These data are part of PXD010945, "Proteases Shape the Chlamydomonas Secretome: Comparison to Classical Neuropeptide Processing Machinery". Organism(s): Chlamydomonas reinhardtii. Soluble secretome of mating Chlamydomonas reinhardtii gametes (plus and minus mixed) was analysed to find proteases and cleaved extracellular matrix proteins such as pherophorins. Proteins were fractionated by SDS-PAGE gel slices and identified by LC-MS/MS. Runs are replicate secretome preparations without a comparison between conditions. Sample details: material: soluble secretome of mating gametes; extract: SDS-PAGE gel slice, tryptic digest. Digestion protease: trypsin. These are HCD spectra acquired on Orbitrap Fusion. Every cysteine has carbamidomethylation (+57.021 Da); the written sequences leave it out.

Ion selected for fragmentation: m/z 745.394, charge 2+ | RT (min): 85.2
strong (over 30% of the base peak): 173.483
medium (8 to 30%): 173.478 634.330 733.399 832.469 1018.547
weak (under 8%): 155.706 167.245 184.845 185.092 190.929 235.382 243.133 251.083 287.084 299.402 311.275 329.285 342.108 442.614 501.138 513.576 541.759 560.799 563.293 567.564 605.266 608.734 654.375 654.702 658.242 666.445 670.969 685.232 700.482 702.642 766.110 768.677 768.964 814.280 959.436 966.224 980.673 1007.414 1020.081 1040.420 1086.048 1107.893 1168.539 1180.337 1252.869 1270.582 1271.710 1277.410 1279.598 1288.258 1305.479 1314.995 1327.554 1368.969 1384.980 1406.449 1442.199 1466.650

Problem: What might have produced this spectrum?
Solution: LETGAWVVAPQYR
How sure: 0.99
Lower-ranked matches: -

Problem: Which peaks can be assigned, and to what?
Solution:
563.293 y4
634.330 y5
733.399 y6
832.469 y7
1018.547 y8
243.133 b2

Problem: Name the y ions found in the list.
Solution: y4, y5, y6, y7 and y8.

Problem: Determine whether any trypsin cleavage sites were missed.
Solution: Missed cleavages: none.

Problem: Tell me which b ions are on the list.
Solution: b2.

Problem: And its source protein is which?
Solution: Uncharacterized protein (CHLRE_06g278264v5, A0A2K3DPD0), residues 46 to 58.